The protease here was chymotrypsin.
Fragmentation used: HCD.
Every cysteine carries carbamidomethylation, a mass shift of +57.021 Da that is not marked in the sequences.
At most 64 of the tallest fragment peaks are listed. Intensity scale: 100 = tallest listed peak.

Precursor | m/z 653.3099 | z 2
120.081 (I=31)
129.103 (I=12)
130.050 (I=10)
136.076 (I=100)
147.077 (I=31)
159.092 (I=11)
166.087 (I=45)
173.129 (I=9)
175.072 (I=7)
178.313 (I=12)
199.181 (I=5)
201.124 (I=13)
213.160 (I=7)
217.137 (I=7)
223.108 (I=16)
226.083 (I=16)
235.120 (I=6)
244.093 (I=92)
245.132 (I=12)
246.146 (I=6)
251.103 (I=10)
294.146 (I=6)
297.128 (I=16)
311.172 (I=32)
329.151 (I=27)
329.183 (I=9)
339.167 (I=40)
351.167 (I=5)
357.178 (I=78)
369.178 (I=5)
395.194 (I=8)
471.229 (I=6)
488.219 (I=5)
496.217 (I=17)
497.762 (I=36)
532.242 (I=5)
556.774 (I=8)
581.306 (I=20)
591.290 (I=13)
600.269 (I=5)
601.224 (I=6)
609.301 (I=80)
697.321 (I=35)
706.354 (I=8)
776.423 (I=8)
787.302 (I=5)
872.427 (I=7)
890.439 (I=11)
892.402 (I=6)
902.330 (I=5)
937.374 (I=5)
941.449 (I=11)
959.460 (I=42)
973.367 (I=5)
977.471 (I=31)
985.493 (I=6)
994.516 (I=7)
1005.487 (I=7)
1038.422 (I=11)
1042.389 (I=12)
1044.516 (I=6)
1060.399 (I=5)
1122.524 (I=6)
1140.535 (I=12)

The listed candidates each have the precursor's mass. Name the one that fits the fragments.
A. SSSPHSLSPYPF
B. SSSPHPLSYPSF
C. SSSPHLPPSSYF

C, which is SSSPHLPPSSYF. Tally of matched b and y ions: 5 for A, 7 for B and 12 for C.

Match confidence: 0.99
Ion assignments:
ion	m/z
y1	166.087
y2	329.151
y5	600.269
y6	697.321
y9	1044.516
b2	175.072
b5	496.217
b6	609.301
b7	706.354
b9	890.439
b10	977.471
b11	1140.535
b3-H2O	244.093
b6-H2O	591.290
b9-H2O	872.427
b10-H2O	959.460
b11-H2O	1122.524
a2	147.077
a6	581.306
int. SY-CO	223.108
int. PH	235.120
int. SY	251.103
int. PPSS	369.178
int. PPSSY	532.242
imm. F	120.081
imm. Y	136.076